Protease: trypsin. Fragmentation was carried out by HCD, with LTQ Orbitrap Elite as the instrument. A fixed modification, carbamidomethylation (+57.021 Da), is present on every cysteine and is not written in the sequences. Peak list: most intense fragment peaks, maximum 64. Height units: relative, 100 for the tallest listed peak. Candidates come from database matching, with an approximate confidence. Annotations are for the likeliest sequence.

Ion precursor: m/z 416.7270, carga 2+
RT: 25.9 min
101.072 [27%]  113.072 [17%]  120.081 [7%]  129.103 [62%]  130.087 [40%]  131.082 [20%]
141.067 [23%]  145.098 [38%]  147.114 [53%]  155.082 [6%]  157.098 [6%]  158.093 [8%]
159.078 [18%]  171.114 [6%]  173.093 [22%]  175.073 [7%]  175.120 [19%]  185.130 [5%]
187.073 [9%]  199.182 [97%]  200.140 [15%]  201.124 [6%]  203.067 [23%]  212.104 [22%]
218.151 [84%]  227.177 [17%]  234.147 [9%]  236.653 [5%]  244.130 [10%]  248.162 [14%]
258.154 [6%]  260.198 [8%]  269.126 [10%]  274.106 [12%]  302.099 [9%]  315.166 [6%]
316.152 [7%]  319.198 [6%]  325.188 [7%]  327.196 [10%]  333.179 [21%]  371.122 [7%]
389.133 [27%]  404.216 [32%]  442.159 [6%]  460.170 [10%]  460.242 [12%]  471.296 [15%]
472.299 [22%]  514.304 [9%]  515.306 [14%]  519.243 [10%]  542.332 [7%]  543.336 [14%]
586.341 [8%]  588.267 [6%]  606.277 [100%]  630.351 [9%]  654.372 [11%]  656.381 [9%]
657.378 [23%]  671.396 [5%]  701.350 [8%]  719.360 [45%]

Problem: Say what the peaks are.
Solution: [(147.114, "y(1)"), (218.151, "y(2)"), (333.179, "y(3)"), (404.216, "y(4)"), (519.243, "y(5)"), (606.277, "y(6)"), (719.360, "y(7)"), (227.177, "b(2)"), (129.103, "y(1)-H2O"), (130.087, "y(1)-NH3"), (200.140, "y(2)-H2O"), (201.124, "y(2)-NH3"), (315.166, "y(3)-H2O"), (316.152, "y(3)-NH3"), (588.267, "y(6)-H2O"), (701.350, "y(7)-H2O"), (199.182, "a(2)"), (159.078, "int(DA-CO)"), (175.073, "int(SD-CO)"), (187.073, "int(DA)"), (203.067, "int(SD)"), (274.106, "int(SDA)"), (302.099, "int(DAD)"), (389.133, "int(SDAD)")]

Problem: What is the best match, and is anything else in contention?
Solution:
1) ILSDADAK, confident, 99%

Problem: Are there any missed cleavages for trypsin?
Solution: Missed cleavages: none.

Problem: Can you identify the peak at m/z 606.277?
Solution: mz=606.277; ion=y(6); description=the last 6 residues (SDADAK), charge 1+